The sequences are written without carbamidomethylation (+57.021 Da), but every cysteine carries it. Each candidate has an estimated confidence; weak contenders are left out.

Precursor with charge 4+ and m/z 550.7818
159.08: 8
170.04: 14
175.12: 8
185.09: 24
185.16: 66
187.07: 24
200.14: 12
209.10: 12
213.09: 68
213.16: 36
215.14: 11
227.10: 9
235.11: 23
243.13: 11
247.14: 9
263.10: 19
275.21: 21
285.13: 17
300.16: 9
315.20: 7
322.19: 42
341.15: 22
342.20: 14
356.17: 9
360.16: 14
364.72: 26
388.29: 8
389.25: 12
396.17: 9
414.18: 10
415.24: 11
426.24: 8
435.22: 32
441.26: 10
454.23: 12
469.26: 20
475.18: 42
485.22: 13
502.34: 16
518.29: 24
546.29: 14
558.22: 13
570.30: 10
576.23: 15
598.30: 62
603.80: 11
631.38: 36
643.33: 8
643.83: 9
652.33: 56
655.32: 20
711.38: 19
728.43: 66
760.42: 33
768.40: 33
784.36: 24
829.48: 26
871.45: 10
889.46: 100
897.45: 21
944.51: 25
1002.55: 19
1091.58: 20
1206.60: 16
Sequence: IAHFEIGEPDFDTPENIKK [near certain, 99%]
Modified residues: none
Mass error: +6.0 ppm
Backbone bonds with an ion: 15 of 18
Protein: Aminotransferase (COPRO5265_1194, B5Y9Q5)
Protein positions: 33-51
Residues whose order the peaks leave open: I1-H3
Explained peaks:
internal-GE-CO	159.08
internal-PD-CO	185.09
internal-GE	187.07
internal-AH	209.10
internal-PD	213.09
internal-EI-CO	215.14
internal-EP	227.10
internal-DF-CO	235.11
internal-EI	243.13
internal-DF	263.10
y2+	275.21
internal-HF	285.13
internal-EIG	300.16
b3+	322.19
internal-PEN	341.15
internal-AHF	356.17
internal-PDF	360.16
y6++	364.72
y3+	388.29
internal-HFE-H2O	396.17
internal-HFE	414.18
y7++	415.24
y11+++	435.22
a4+	441.26
internal-PENI	454.23
b4+	469.26
internal-PDFD	475.18
internal-AHFE	485.22
y4+	502.34
y9++	546.29
a5+	570.30
internal-PDFDT	576.23
b5+	598.30
y10++	603.80
y5+	631.38
y11-H2O++	643.33
y11-H2O++ 13C	643.83
y11++	652.33
b6+	711.38
y6+	728.43
b7+	768.40
y7+	829.48
b8+	897.45
y8+	944.51
y9+	1091.58
y10+	1206.60

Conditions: Conditions of this sample: organism: SEM1b microbial consortium (Ruminiclostridium thermocellum, Coprothermobacter proteolyticus, Methanothermobacter thermautotrophicus and others); material: cells from culture; medium: spruce cellulose medium; time: 38 h. Digestion enzyme: trypsin. Note that the data were acquired on Q Exactive with HCD fragmentation.